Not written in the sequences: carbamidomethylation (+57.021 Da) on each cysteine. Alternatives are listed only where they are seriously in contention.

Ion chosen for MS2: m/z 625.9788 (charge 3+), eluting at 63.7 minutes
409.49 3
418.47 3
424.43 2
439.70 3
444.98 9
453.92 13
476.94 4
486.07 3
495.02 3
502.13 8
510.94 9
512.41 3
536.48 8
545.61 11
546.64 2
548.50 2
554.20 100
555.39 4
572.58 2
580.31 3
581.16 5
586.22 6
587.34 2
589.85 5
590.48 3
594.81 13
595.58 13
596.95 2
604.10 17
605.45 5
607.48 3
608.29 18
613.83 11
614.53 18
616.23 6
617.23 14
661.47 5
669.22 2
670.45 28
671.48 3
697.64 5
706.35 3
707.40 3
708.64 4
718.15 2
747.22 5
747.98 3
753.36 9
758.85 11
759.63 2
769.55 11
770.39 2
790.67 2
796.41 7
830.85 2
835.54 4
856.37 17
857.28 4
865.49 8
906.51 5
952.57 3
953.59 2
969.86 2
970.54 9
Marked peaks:
| m/z | ion |
|---|---|
| 424.43 | y4 |
| 670.45 | y6 |
| 769.55 | y7 |
| 856.37 | y8 |
| 970.54 | y9 |
| 835.54 | b7 |
| 906.51 | b8 |
| 453.92 | b8++ |
| 510.94 | b9++ |
| 554.20 | b10++ |
| 604.10 | b11++ |
| 444.98 | b8-H2O++ |
| 594.81 | b11-H2O++ |
| 671.48 | y6 isotope |
| 857.28 | y8 isotope |
Peptide: TPHEIQEANSVDMSALK[Label:13C(6)]
Confidence: 99%
PTMs: a heavy SILAC label on K17
Monoisotopic mass: 1874.9140 Da
Backbone bonds with an ion: 6 of 16
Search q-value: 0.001

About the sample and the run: The material is from Saccharomyces cerevisiae. The digesting enzyme was trypsin. Instrument for these spectra: LTQ Orbitrap. Fragments were measured at unit resolution, so match them within 0.5 m/z.